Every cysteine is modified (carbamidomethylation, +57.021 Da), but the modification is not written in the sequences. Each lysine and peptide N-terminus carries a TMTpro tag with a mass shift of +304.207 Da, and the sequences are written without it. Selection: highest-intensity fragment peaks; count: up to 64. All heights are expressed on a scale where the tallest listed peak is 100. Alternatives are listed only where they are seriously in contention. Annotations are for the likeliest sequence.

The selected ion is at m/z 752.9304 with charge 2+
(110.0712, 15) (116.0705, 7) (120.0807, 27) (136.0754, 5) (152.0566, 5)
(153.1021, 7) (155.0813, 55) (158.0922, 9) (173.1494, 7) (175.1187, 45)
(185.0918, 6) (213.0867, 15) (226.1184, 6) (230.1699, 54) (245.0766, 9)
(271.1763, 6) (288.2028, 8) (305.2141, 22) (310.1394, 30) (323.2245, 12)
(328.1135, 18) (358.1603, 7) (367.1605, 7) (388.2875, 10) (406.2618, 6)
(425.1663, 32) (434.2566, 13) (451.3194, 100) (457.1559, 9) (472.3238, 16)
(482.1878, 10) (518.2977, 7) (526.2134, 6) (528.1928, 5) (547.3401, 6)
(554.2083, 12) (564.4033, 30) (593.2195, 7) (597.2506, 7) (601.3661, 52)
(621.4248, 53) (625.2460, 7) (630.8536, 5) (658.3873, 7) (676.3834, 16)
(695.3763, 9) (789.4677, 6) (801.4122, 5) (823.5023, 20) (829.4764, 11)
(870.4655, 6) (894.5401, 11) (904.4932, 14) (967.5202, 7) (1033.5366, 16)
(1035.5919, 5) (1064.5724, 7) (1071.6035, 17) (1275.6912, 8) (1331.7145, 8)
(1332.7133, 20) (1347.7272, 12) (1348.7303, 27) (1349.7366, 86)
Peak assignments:
y(1)	175.1187
y(2)	288.2028
y(4)	472.3238
y(5)	601.3661
y(7)	829.4764
y(9)	1071.6035
b(1)	434.2566
b(2)	547.3401
b(3)	676.3834
b(4)	789.4677
b(5)	904.4932
b(6)	1033.5366
y(1)-NH3	158.0922
y(2)-NH3	271.1763
a(1)	406.2618
ELD internal	358.1603
cleaved tag	305.2141
Assignment: ELELDELALR (0.99)
Mods: only the fixed ones
Molecular formula: C60[13C]7H114N14[15N]2O22
Explained intensity: 25%
Cleavages seen: 8 of 9
Protein match: Serine-protein kinase ATM (ATM, Q13315)
Taxon: Homo sapiens
Observed mass: 1503.846 Da

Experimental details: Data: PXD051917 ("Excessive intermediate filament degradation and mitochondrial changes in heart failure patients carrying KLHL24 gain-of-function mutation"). The sample was taken from Homo sapiens. The digestion used trypsin. Run on Orbitrap Exploris 480, fragmented with HCD.